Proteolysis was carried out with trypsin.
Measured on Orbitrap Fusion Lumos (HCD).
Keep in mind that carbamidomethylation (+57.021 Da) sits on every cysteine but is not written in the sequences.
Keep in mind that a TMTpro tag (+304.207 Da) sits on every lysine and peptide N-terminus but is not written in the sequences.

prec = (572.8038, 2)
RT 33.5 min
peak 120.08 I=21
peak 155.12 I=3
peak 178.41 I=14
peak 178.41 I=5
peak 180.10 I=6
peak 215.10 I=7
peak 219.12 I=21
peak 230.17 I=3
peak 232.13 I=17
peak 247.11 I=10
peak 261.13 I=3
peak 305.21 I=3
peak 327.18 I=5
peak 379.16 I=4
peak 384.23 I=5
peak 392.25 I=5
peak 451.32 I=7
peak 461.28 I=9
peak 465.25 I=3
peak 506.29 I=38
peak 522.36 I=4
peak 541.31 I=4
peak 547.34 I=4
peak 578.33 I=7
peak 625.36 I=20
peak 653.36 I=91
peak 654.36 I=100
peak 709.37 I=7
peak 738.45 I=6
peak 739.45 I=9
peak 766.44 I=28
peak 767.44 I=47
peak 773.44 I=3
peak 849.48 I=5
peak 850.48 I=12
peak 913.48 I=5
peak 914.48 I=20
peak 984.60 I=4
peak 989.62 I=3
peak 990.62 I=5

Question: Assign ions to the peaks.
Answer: 232.13 (y2), 379.16 (y3), 392.25 (b1), 506.29 (b2), 653.36 (b3), 766.44 (b4), 913.48 (b5), 215.10 (y2-NH3), 849.48 (b5-CH4SO), 625.36 (a3), 738.45 (a4), 219.12 (internal M(ox)V-CO), 247.11 (internal M(ox)V), 261.13 (internal IM(ox)), 120.08 (immonium F), 305.21 (tag ion)

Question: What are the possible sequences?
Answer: SNFIM(ox)VN
P(correct): 98%

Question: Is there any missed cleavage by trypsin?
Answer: No, none.

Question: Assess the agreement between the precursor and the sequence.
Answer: The expected m/z is 572.8032, making the error +1.0 ppm.